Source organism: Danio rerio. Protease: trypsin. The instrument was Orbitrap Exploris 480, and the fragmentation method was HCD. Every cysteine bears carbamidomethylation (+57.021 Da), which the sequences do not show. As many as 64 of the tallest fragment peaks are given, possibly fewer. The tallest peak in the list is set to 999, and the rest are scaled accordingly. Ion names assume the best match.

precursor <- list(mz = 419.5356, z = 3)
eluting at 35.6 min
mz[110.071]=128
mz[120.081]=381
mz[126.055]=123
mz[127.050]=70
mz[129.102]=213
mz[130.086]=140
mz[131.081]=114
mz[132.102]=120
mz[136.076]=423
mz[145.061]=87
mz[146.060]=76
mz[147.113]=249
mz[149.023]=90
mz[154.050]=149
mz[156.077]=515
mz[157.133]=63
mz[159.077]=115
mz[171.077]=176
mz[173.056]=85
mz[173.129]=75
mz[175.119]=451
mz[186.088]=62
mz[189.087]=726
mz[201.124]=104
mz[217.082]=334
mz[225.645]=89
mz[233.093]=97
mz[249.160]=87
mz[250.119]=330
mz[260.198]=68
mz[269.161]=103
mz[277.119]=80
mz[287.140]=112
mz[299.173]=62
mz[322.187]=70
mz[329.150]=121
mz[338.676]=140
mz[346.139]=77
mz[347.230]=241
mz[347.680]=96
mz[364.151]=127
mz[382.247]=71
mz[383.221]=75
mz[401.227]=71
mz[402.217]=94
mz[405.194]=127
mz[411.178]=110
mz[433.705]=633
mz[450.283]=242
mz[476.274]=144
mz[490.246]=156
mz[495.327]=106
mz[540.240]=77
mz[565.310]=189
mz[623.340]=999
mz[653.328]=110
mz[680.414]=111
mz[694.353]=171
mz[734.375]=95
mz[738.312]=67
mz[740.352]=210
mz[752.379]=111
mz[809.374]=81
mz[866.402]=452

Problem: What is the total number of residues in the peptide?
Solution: 10 residues.

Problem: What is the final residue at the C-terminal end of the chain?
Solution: That is lysine (K).

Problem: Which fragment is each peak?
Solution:
147.113	y1 +K
450.283	y3 +FR
225.645	y3²⁺
565.310	y4 +D
694.353	y5 +E
347.680	y5²⁺
809.374	y6 +D
405.194	y6²⁺
866.402	y7 +G
433.705	y7²⁺
490.246	y8²⁺ +I
129.102	y1-H2O
130.086	y1-NH3
338.676	y5-H2O²⁺
250.119	a2
120.081	Imm-F
136.076	Imm-Y

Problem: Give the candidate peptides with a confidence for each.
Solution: NYIGDEDFRK (confident, 99%)

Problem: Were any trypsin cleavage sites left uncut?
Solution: The sequence shows 1: after R9.

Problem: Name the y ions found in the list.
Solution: y1, y3, y4, y5, y6, y7 and y8.

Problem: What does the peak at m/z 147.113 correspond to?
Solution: At m/z 147.113 the ion is y1, which denotes the last residue (K), charge 1+.